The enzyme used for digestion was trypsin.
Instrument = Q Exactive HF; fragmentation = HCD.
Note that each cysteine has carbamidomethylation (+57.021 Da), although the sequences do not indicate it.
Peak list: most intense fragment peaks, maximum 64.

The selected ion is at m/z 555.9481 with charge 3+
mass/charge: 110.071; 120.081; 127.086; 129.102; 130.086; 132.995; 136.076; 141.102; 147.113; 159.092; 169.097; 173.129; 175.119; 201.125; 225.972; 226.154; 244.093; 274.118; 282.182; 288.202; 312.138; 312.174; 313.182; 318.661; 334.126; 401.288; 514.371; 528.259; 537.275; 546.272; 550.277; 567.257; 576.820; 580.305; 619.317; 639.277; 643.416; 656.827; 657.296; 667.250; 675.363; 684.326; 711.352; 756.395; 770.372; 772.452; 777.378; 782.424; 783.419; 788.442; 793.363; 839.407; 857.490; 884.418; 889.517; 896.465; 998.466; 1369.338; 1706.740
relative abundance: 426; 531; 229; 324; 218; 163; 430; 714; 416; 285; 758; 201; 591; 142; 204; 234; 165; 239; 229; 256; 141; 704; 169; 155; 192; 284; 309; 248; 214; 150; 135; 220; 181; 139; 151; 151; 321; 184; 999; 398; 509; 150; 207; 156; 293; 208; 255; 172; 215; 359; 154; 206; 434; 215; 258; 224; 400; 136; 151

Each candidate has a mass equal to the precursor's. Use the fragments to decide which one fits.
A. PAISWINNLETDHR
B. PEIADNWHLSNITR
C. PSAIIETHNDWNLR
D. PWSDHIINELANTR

Final answer: A, PAISWINNLETDHR.

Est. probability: 0.99
Fragment annotation: y1 = 175.119 | y2 = 312.174 | y4 = 528.259 | y5 = 657.296 | y6 = 770.372 | y7 = 884.418 | y8 = 998.466 | b2 = 169.097 | b3 = 282.182 | b7 = 782.424 | b8 = 896.465 | y5-H2O = 639.277 | y11-NH3++ = 684.326 | a2 = 141.102 | prec-NH3+++ = 550.277 | internal IS-CO = 173.129 | internal IS = 201.125 | internal SW = 274.118 | H immonium = 110.071 | W immonium = 159.092